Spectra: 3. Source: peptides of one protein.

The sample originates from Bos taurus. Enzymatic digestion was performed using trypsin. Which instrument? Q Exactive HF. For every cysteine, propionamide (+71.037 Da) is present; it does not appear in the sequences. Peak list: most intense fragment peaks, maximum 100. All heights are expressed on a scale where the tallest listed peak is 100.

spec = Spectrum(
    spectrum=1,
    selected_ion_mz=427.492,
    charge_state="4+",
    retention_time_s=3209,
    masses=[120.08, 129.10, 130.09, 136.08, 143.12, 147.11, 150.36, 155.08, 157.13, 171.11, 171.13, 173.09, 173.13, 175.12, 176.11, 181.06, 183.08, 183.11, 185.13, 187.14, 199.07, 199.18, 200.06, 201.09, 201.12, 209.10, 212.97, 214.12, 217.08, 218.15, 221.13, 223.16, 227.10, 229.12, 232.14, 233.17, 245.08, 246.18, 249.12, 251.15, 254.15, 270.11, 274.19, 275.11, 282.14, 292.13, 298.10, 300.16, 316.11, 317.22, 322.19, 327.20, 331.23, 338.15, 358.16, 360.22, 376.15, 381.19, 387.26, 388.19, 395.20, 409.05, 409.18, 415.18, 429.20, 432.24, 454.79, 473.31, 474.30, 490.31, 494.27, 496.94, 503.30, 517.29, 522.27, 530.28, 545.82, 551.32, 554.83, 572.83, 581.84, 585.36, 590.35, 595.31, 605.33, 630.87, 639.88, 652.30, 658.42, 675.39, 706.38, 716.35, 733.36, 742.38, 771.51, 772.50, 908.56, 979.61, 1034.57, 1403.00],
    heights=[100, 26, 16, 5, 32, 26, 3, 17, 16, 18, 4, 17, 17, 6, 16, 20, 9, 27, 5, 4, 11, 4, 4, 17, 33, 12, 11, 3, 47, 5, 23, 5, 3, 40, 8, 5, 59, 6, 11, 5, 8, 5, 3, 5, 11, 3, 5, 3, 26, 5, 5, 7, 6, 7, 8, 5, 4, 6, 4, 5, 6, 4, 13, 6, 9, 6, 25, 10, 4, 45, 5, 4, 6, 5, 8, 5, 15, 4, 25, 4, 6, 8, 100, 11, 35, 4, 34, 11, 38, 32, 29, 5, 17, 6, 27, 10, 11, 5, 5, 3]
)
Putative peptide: LDEAVAEAHLGKLNVK (confidence 0.99)
Identified fragments: 129.10 (y(1)-H2O); 130.09 (y(1)-NH3); 147.11 (y(1)); 201.12 (a(2)); 229.12 (b(2)); 246.18 (y(2)); 282.14 (int(EAV-H2O)); 298.10 (int(DEA-H2O)); 300.16 (int(EAV)); 316.11 (int(DEA)); 322.19 (int(AHL)); 327.20 (y(9)+++); 338.15 (int(EAH)); 358.16 (b(3)); 360.22 (y(3)); 409.18 (int(AEAH)); 415.18 (int(DEAV)); 429.20 (b(4)); 454.79 (y(8)++); 473.31 (y(4)); 490.31 (y(9)++); 545.82 (y(10)-H2O++); 554.83 (y(10)++); 581.84 (y(11)-NH3++); 590.35 (y(11)++); 630.87 (y(12)-H2O++); 639.88 (y(12)++); 658.42 (y(6)); 675.39 (y(13)++); 771.51 (y(7)); 908.56 (y(8)); 979.61 (y(9))

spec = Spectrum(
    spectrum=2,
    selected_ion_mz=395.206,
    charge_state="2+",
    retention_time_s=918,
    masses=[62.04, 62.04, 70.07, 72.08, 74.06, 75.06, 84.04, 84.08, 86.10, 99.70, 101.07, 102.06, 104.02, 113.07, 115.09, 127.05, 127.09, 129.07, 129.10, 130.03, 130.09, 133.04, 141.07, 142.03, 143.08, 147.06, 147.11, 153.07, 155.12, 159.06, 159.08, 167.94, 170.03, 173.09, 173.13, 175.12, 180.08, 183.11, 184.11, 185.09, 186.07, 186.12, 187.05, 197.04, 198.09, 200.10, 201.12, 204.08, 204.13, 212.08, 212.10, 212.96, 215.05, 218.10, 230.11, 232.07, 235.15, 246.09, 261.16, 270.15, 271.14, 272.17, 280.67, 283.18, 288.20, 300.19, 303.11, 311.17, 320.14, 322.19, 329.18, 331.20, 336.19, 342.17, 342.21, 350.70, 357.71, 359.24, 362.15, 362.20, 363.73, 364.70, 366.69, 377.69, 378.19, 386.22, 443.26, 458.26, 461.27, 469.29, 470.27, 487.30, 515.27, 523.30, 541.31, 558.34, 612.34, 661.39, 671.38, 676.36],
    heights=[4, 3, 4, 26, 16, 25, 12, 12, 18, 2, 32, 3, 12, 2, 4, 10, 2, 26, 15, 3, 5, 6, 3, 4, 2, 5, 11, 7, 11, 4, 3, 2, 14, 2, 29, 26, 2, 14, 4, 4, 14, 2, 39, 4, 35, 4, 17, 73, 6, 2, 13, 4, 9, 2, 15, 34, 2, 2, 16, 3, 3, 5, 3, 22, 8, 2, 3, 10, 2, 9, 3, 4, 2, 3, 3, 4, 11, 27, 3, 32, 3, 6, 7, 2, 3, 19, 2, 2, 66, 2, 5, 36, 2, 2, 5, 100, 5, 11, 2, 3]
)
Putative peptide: GCAQALR (confidence 0.99)
Identified fragments: 84.04 (Q-NH3 immonium); 86.10 (L/I immonium); 101.07 (Q immonium); 175.12 (y(1)); 204.08 (a(2)); 232.07 (b(2)); 271.14 (int(AQA)); 288.20 (y(2)); 303.11 (b(3)); 342.21 (y(3)-NH3); 359.24 (y(3)); 366.69 (y(6)++); 469.29 (y(4)-H2O); 470.27 (y(4)-NH3); 487.30 (y(4)); 541.31 (y(5)-NH3); 558.34 (y(5))
Looks chimeric with: GATVVTGGK (2+), giving 129.07 (b(2)); 147.11 (y(1)); 204.13 (y(2)); 230.11 (b(3)); 261.16 (y(3)); 329.18 (b(4)); 362.20 (y(4)); 461.27 (y(5)); 661.39 (y(7))

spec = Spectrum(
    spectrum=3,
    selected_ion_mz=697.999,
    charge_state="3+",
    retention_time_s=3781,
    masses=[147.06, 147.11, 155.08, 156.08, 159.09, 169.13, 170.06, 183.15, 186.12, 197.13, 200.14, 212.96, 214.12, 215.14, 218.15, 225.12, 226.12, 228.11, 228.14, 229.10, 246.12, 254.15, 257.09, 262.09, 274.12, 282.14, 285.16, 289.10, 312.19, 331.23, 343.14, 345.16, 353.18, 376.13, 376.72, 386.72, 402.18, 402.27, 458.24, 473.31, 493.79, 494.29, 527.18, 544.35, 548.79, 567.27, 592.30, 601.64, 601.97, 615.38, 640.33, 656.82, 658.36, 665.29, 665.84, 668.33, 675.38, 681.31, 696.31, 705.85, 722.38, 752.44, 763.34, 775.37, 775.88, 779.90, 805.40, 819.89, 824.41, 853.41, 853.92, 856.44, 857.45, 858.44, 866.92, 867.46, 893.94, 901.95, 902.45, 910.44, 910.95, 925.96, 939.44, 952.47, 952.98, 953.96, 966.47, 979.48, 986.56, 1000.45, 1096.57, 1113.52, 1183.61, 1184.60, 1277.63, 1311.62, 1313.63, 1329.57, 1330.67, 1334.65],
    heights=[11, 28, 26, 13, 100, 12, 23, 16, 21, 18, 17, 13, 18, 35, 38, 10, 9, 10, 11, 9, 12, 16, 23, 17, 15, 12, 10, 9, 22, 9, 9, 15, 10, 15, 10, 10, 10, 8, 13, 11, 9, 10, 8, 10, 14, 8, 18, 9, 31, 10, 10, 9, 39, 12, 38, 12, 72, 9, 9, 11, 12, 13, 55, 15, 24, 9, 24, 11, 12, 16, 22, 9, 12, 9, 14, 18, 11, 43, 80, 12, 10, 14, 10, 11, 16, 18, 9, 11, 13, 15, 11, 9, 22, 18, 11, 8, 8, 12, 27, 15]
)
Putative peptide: WSSCNIFSTQDHAAAAIAK (confidence 0.99)
Identified fragments: 147.11 (y(1)); 159.09 (W immonium); 200.14 (y(2)-H2O); 214.12 (int(AAA)); 218.15 (y(2)); 246.12 (a(2)); 274.12 (b(2)); 285.16 (int(AAAA)); 331.23 (y(3)); 343.14 (b(3)-H2O); 376.13 (int(SCN)); 376.72 (y(8)++); 402.18 (int(CNI)); 402.27 (y(4)); 473.31 (y(5)); 544.35 (y(6)); 548.79 (y(11)++); 592.30 (y(12)++); 615.38 (y(7)); 656.82 (y(13)-H2O++); 665.84 (y(13)++); 722.38 (y(14)++); 752.44 (y(8)); 867.46 (y(9)); 1096.57 (y(11)); 1183.61 (y(12)); 1313.63 (y(13)-NH3); 1330.67 (y(13))

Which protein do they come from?
Adenosylhomocysteinase (AHCY, Q3MHL4).

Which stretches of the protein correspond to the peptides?
WSSCNIFSTQDHAAAAIAK (76-94), GCAQALR (227-233), LDEAVAEAHLGKLNVK (390-405).

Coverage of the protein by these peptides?
10% of the sequence (42 out of 432 residues).